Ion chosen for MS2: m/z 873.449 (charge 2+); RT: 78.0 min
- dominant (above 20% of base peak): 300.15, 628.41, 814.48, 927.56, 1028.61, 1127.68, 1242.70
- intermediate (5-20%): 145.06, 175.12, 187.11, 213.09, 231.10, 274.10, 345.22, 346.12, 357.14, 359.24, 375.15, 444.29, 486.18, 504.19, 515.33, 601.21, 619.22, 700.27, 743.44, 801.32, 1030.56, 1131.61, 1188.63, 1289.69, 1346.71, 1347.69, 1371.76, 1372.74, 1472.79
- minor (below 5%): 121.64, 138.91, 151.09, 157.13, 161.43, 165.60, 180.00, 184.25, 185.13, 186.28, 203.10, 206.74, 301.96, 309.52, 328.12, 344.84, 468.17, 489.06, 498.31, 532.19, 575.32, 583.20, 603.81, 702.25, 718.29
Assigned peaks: [(175.12, "y1 +R"), (345.22, "y3 +GL"), (444.29, "y4 +V"), (515.33, "y5 +A"), (628.41, "y6 +I"), (743.44, "y7 +D"), (814.48, "y8 +A"), (927.56, "y9 +I"), (1028.61, "y10 +T"), (1127.68, "y11 +V"), (1242.70, "y12 +D"), (1472.79, "y14 +TE"), (145.06, "b2 +SG"), (274.10, "b3 +E"), (375.15, "b4 +T"), (619.22, "b6 +ED"), (718.29, "b7 +V"), (498.31, "y5-NH3"), (357.14, "b4-H2O"), (486.18, "b5-H2O"), (601.21, "b6-H2O"), (700.27, "b7-H2O"), (801.32, "b8-H2O"), (185.13, "internal-IA"), (203.10, "internal-ET-CO"), (213.09, "internal-ET-H2O"), (231.10, "internal-ET"), (300.15, "internal-IAD"), (328.12, "internal-TED-H2O"), (346.12, "internal-TED")]
Peptide: SGETEDVTIADIAVGLR
Chance of being right: 99%
Also possible: none close
Modifications: none | Formula: C73H124N20O29 | Calculated monoisotopic mass: 1744.8843 Da | Intensity explained: 76% | From protein: Enolase (ASPBRDRAFT_129036, A0A1L9UGE4) | Location: 377-393 | Measured neutral mass: 1744.883 Da

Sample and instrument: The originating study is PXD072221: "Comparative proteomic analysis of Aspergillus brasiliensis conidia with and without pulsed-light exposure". The sample is from Aspergillus brasiliensis CBS 101740. Recorded for this sample: strain: CBS 101740; material: conidia; treatment: untreated control; dose: 0 J/cm2. The proteins had been digested by trypsin. The peptides were measured on Q Exactive HF.